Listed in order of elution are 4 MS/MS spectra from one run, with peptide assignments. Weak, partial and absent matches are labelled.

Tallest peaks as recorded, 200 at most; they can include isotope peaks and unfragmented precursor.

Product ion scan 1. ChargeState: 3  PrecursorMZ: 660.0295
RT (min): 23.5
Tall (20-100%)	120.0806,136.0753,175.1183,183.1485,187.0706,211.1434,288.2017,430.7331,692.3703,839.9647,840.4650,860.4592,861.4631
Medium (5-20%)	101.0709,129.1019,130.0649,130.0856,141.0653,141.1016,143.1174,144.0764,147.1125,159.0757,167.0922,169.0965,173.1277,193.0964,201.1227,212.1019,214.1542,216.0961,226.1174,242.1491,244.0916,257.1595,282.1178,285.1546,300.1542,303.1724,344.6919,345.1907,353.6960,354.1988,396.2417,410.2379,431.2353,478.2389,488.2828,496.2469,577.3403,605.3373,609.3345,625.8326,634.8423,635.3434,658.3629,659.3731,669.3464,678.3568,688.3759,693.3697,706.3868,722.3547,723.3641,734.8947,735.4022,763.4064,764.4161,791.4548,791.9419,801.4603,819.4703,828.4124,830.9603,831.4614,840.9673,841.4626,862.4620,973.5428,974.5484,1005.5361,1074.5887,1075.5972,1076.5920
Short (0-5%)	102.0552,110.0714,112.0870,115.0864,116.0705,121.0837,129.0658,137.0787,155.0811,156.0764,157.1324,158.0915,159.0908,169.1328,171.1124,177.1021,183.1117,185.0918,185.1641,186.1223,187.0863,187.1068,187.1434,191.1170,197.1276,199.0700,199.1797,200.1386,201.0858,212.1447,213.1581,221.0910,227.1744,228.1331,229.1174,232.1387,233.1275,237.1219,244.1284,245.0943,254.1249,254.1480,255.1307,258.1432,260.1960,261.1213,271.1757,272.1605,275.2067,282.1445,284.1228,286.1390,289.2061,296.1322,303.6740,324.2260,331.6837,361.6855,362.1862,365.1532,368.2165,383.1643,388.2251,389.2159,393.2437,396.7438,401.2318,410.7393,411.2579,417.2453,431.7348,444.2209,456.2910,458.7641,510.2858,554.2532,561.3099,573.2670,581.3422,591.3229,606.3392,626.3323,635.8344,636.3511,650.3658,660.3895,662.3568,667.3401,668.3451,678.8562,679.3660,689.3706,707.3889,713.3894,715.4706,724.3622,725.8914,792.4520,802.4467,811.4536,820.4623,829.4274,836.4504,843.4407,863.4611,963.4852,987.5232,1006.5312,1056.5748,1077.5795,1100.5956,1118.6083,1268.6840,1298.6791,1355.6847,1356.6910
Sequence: ADLPLLSH[Carbamidomethyl]TLPAGFAELR - 0.75
Identified fragments: 101.0709 = int(AG-CO), 102.0552 = E immonium, 110.0714 = H immonium, 112.0870 = R-NH3 immonium, 120.0806 = F immonium, 121.0837 = F immonium isotope, 129.0658 = int(AG), 141.1016 = int(PA-CO), 158.0915 = y1-NH3, 159.0757 = a2, 169.0965 = int(PA), 173.1277 = int(LS-CO), 175.1183 = y1, 183.1117 = int(LS-H2O), 183.1485 = int(LP-CO), 187.0706 = b2, 199.1797 = int(LL-CO), 201.0858 = int(AE), 201.1227 = int(LS), 211.1434 = int(LP), 212.1447 = int(LP) isotope, 226.1174 = int(PAG), 227.1744 = int(LL), 229.1174 = int(DL), 254.1249 = int(SH[Carbamidomethyl]-CO), 271.1757 = y2-NH3, 272.1605 = a3, 282.1178 = int(SH[Carbamidomethyl]), 282.1445 = b3-H2O, 288.2017 = y2, 289.2061 = y2 isotope, 296.1322 = int(H[Carbamidomethyl]T), 300.1542 = b3, 324.2260 = int(LPL), 365.1532 = int(SH[Carbamidomethyl]T-H2O), 383.1643 = int(SH[Carbamidomethyl]T), 411.2579 = int(PLLS), 417.2453 = y3, 430.7331 = y8++, 431.2353 = y8++ isotope, 431.7348 = y8++ 2nd isotope, 444.2209 = int(PAGFA), 488.2828 = y4, 496.2469 = int(LSH[Carbamidomethyl]T), 510.2858 = b5, 573.2670 = int(PAGFAE), 605.3373 = int(PLLSH[Carbamidomethyl]), 606.3392 = int(PLLSH[Carbamidomethyl]) isotope, 625.8326 = y11-H2O++, 626.3323 = y11-H2O++ isotope, 634.8423 = y11++, 635.3434 = y5, 636.3511 = y17+++, 669.3464 = y12-H2O++, 678.3568 = y12++, 678.8562 = y12++ isotope, 692.3703 = y6, 693.3697 = y6 isotope, 706.3868 = int(PLLSH[Carbamidomethyl]T), 707.3889 = int(PLLSH[Carbamidomethyl]T) isotope, 725.8914 = y13-H2O++, 734.8947 = y13++, 735.4022 = y13++ isotope, 763.4064 = y7, 764.4161 = y7 isotope, 830.9603 = y15-H2O++, 831.4614 = y15-H2O++ isotope, 839.9647 = y15++, 840.4650 = y15++ isotope, 840.9673 = y15++ 2nd isotope, 841.4626 = y15++ 3rd isotope, 843.4407 = y8-NH3, 860.4592 = y8, 861.4631 = y8 isotope, 862.4620 = y8 2nd isotope, 863.4611 = y8 3rd isotope, 973.5428 = y9, 974.5484 = y9 isotope, 987.5232 = b9-H2O, 1005.5361 = b9, 1006.5312 = b9 isotope, 1056.5748 = y10-H2O, 1074.5887 = y10, 1075.5972 = y10 isotope, 1076.5920 = y10 2nd isotope, 1100.5956 = b10-H2O, 1118.6083 = b10

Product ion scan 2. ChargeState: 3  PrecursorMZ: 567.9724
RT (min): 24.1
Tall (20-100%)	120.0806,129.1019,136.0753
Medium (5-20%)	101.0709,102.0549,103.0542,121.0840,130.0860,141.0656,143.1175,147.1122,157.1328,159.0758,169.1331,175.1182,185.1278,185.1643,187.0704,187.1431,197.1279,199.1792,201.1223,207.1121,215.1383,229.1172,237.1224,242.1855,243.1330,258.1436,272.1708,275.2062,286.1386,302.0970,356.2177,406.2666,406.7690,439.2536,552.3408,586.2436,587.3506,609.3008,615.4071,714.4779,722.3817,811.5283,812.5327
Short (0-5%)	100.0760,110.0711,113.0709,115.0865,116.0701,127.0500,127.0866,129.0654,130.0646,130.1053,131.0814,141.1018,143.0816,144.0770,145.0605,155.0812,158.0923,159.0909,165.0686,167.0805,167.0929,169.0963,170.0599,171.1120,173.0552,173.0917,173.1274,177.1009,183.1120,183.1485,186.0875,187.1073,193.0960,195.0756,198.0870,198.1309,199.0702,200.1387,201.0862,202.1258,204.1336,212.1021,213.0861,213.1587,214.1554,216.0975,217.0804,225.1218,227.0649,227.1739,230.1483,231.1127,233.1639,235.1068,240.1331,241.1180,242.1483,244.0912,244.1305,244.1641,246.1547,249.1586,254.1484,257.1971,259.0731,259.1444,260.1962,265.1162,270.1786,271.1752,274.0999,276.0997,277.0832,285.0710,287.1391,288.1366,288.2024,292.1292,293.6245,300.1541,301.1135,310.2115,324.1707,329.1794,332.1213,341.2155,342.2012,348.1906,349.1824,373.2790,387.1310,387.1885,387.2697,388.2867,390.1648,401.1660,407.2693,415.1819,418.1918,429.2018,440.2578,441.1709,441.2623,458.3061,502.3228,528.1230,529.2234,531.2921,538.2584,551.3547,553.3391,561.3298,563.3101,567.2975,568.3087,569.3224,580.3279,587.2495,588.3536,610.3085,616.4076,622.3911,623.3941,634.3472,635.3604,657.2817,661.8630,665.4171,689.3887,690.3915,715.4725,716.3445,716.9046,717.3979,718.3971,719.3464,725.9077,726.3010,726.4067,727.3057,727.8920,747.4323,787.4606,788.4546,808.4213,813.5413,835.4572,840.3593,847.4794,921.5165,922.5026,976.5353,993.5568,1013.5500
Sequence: [Carbamidomethyl]-VEDQGASFPVIEILK - 0.70
Identified fragments: 101.0709 = Q immonium, 102.0549 = E immonium, 120.0806 = F immonium, 121.0840 = F immonium isotope, 129.1019 = a1, 130.0860 = y1-NH3, 130.1053 = a1 isotope, 147.1122 = y1, 187.1431 = y3++, 198.0870 = int(GAS-H2O), 216.0975 = int(GAS), 242.1855 = y2-H2O, 258.1436 = a2, 259.1444 = a2 isotope, 260.1962 = y2, 286.1386 = b2, 287.1391 = b2 isotope, 301.1135 = int(DQG), 310.2115 = int(PVI), 342.2012 = int(VIE), 356.2177 = int(IEI), 373.2790 = y3, 401.1660 = b3, 406.2666 = y7++, 406.7690 = y7++ isotope, 407.2693 = y7++ 2nd isotope, 439.2536 = int(PVIE), 440.2578 = int(PVIE) isotope, 441.2623 = int(PVIE) 2nd isotope, 502.3228 = y4, 529.2234 = b4, 552.3408 = int(PVIEI), 553.3391 = int(PVIEI) isotope, 586.2436 = b5, 587.2495 = b5 isotope, 587.3506 = y11++, 615.4071 = y5, 616.4076 = y5 isotope, 657.2817 = b6, 665.4171 = int(PVIEIL), 714.4779 = y6, 726.3010 = b7-H2O, 727.3057 = b7-H2O isotope, 811.5283 = y7, 812.5327 = y7 isotope, 813.5413 = y7 2nd isotope

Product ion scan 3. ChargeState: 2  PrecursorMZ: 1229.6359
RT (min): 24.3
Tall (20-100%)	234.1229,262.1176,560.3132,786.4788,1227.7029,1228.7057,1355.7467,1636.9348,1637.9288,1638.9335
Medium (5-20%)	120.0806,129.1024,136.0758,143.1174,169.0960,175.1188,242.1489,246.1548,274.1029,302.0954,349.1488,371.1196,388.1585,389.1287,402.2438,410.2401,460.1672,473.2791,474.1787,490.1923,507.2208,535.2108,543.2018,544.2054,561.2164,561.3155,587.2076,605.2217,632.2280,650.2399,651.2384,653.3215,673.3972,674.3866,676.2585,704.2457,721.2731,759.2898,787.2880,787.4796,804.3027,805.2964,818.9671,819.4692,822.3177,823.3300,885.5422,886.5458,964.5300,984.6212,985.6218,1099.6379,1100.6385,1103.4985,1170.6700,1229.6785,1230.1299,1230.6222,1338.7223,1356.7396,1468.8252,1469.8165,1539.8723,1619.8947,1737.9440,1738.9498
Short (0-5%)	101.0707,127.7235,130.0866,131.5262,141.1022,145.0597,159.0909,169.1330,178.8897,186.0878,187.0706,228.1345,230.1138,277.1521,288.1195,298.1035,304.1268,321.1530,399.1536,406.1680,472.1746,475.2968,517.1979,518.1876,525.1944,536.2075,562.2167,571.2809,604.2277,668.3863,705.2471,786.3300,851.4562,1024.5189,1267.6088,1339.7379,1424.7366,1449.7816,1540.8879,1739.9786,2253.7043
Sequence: [Carbamidomethyl]-GFSGEDATPALQGADVVLISAGVAR - 0.65
Identified fragments: 101.0707 = Q immonium, 120.0806 = F immonium, 141.1022 = int(PA-CO), 145.0597 = int(SG), 169.0960 = int(PA), 175.1188 = y1, 186.0878 = int(QG), 187.0706 = int(GE), 228.1345 = int(AGV), 234.1229 = a2, 242.1489 = int(LQ), 246.1548 = y2, 262.1176 = b2, 274.1029 = int(SGE), 288.1195 = int(DAT), 302.0954 = int(GED), 321.1530 = a3, 349.1488 = b3, 388.1585 = b4-H2O, 389.1287 = int(SGED), 402.2438 = y4, 406.1680 = b4, 410.2401 = int(PALQ), 473.2791 = y5, 507.2208 = a5, 517.1979 = b5-H2O, 535.2108 = b5, 560.3132 = y6, 561.3155 = y6 isotope, 632.2280 = b6-H2O, 650.2399 = b6, 651.2384 = b6 isotope, 673.3972 = y7, 721.2731 = b7, 786.4788 = y8, 787.4796 = y8 isotope, 804.3027 = b8-H2O, 818.9671 = y17++, 819.4692 = y17++ isotope, 822.3177 = b8, 885.5422 = y9, 886.5458 = y9 isotope, 984.6212 = y10, 985.6218 = y10 isotope, 1099.6379 = y11, 1100.6385 = y11 isotope, 1103.4985 = b11, 1170.6700 = y12, 1227.7029 = y13, 1228.7057 = y13 isotope, 1338.7223 = y14-NH3, 1355.7467 = y14, 1356.7396 = y14 isotope, 1468.8252 = y15, 1469.8165 = y15 isotope, 1539.8723 = y16, 1540.8879 = y16 isotope, 1619.8947 = y17-NH3, 1636.9348 = y17, 1637.9288 = y17 isotope, 1638.9335 = y17 2nd isotope

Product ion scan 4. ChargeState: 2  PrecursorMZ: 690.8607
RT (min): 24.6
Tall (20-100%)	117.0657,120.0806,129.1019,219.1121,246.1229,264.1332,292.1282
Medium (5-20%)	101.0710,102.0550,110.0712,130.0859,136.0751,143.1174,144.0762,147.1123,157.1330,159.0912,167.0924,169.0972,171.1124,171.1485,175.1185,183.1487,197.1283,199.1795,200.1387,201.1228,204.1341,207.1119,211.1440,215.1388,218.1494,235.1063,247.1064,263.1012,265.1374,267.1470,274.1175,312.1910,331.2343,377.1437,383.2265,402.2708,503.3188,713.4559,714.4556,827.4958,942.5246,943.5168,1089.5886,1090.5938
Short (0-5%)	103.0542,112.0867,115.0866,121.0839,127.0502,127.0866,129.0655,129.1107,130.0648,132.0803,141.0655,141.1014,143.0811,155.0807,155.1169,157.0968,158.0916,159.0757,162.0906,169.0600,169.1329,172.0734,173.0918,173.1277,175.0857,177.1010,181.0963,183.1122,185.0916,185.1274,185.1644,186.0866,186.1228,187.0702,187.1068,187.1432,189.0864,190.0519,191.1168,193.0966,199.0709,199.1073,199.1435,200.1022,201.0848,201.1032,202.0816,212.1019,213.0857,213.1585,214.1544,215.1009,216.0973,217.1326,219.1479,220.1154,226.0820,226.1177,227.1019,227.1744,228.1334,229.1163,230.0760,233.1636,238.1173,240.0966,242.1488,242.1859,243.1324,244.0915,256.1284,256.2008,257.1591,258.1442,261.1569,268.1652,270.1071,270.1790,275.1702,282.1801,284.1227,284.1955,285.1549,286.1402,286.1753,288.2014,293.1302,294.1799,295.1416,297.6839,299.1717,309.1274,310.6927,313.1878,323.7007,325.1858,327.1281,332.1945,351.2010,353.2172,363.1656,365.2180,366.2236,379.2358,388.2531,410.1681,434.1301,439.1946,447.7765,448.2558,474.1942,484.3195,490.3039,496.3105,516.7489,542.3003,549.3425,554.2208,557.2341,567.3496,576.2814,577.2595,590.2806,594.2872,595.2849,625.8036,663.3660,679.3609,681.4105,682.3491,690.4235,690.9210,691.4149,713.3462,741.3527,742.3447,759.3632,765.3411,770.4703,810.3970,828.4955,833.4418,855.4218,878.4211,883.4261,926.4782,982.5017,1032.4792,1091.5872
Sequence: [Carbamidomethyl]-SFFDNPLTALAK - 0.65
Identified fragments: 117.0657 = a1, 120.0806 = F immonium, 121.0839 = F immonium isotope, 129.1019 = y1-H2O, 130.0859 = y1-NH3, 147.1123 = y1, 155.0807 = int(TA-H2O), 157.1330 = int(AL-CO), 173.0918 = int(TA), 183.1487 = int(PL-CO), 185.1274 = int(AL), 187.1432 = int(LT-CO), 197.1283 = int(LT-H2O), 200.1387 = y2-H2O, 201.1228 = y2-NH3, 202.0816 = int(DN-CO), 211.1440 = int(PL), 212.1019 = int(NP), 215.1388 = int(LT), 218.1494 = y2, 230.0760 = int(DN), 235.1063 = int(FD-CO), 263.1012 = int(FD), 264.1332 = a2, 265.1374 = a2 isotope, 267.1470 = int(FF-CO), 268.1652 = int(LTA-H2O), 274.1175 = b2-H2O, 286.1753 = int(LTA), 292.1282 = b2, 293.1302 = b2 isotope, 294.1799 = int(PLT-H2O), 295.1416 = int(FF), 312.1910 = int(PLT), 325.1858 = int(NPL), 327.1281 = int(DNP), 331.2343 = y3, 377.1437 = int(FDN), 383.2265 = int(PLTA), 402.2708 = y4, 410.1681 = int(FFD), 439.1946 = b3, 474.1942 = int(FDNP), 496.3105 = int(PLTAL), 503.3188 = y5, 554.2208 = b4, 567.3496 = int(PLTALA), 682.3491 = precursor-NH3++, 713.4559 = y7, 714.4556 = y7 isotope, 827.4958 = y8, 828.4955 = y8 isotope, 942.5246 = y9, 1032.4792 = b9-H2O, 1089.5886 = y10, 1090.5938 = y10 isotope

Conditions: The digestion used trypsin. The mass spectrometer used was Q Exactive HF, with HCD as the fragmentation method.